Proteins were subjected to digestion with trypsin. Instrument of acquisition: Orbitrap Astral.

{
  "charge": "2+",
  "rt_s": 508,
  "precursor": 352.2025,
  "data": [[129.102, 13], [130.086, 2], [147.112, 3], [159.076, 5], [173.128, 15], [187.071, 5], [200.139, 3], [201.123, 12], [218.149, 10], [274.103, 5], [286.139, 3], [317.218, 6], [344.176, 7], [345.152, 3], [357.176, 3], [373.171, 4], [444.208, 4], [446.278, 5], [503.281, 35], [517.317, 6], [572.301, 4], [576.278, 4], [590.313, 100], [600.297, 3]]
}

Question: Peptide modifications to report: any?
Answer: No modification to report.

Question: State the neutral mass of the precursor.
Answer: 702.390 Da, i.e. (m/z − 1.00728) × 2.

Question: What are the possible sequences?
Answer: {"ISGEVAK": "99%"}

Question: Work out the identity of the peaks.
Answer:
129.102: y1-H2O
130.086: y1-NH3
147.112: y1
159.076: int GE-CO
173.128: a2
187.071: int GE
200.139: y2-H2O
201.123: b2
218.149: y2
274.103: int SGE
286.139: int GEV
317.218: y3
357.176: int GEVA
373.171: int SGEV
503.281: y5
572.301: y6-H2O
590.313: y6

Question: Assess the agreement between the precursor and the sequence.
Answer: m/z calculated: 352.2029. Resulting error: -1.1 ppm.